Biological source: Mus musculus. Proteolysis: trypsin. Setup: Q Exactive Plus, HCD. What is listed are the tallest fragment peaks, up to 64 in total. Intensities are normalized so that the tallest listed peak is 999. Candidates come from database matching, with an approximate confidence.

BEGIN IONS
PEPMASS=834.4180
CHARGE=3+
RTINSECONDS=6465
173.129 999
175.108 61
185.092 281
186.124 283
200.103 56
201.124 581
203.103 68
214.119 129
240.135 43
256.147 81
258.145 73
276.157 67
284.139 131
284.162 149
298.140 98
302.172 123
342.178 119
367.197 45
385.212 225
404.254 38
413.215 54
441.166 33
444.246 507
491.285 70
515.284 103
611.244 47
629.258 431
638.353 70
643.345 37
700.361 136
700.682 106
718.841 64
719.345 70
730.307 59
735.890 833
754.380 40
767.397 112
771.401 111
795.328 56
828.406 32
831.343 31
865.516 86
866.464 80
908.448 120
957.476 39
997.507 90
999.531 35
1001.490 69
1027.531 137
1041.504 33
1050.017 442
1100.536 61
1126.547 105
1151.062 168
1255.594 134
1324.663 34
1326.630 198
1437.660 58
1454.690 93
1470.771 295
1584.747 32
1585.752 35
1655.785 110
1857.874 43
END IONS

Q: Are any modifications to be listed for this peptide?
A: Negative.

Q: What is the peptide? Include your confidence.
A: TVTTPWTEDPRLFADQGAAPAEK
Confidence in the match: near certain, 99%

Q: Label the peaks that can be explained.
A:
ion	m/z
y2	276.157
y4	444.246
y5	515.284
y5++	258.145
y7	643.345
y8	771.401
y14	1470.771
y14++	735.890
y17++	908.448
y18++	1001.490
y19++	1050.017
y20++	1100.536
y21++	1151.062
b2	201.124
b3	302.172
y8-NH3	754.380
y19-NH3++	1041.504
b3-H2O	284.162
b4-H2O	385.212
a2	173.129
parent-H2O+++	828.406
internal TT-CO	175.108
internal TT-H2O	185.092
internal GAA	200.103
internal TT	203.103
internal AAP	240.135
internal PW-CO	256.147
internal PW	284.139
internal PAE	298.140
internal PWTED	629.258

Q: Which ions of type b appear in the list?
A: b2 and b3.

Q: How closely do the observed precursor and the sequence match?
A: The error is +3.5 ppm relative to the theoretical m/z of 834.4151.

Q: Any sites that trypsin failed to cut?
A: 1: after R11.